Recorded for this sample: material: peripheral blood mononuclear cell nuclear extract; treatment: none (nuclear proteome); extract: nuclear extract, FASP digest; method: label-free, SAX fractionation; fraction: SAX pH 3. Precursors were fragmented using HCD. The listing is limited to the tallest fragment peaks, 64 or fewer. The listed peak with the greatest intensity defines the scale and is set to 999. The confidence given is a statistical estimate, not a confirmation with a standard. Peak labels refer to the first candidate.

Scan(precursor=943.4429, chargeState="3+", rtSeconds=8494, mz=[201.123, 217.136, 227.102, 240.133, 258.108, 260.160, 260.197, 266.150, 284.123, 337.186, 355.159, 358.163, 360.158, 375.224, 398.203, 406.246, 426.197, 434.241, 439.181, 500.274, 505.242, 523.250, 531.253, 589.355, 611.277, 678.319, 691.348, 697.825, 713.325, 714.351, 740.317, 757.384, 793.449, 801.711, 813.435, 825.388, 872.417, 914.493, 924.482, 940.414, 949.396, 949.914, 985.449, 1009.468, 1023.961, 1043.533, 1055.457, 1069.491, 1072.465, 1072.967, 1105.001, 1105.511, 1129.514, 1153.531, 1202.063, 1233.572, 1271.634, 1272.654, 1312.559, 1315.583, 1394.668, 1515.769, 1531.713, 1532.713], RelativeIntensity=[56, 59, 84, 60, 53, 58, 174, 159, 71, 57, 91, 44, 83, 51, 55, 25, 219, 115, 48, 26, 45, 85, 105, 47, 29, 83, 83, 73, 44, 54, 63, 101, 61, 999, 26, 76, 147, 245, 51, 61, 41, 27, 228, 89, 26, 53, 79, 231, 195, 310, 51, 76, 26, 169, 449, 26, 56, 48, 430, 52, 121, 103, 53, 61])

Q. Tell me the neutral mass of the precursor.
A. 2827.307 Da, calculated as (m/z − 1.00728) × 3.

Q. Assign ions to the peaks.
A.
y2+	260.20
y3+	375.22
y5+	589.36
y7+	793.45
y8+	924.48
y12+	1394.67
y12++	697.83
y17++	985.45
y19++	1069.49
y20++	1105.00
y21++	1153.53
y22++	1202.06
b3+	258.11
b4+	355.16
b5+	426.20
b6+	523.25
b8+	691.35
b16+	1531.71
b6-H2O+	505.24
a5+	398.20
internal APA	240.13
internal PAP	266.15
internal GEP	284.12
internal APPA	337.19
internal PAPPA	434.24
internal PPED	439.18
y20++ iso1	1105.51
b16+ iso1	1532.71

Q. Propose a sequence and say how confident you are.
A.
- AGEPAPPAPAPPEDHPDEEMGFTIDIK: very strong

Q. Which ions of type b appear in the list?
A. b3, b4, b5, b6, b8 and b16.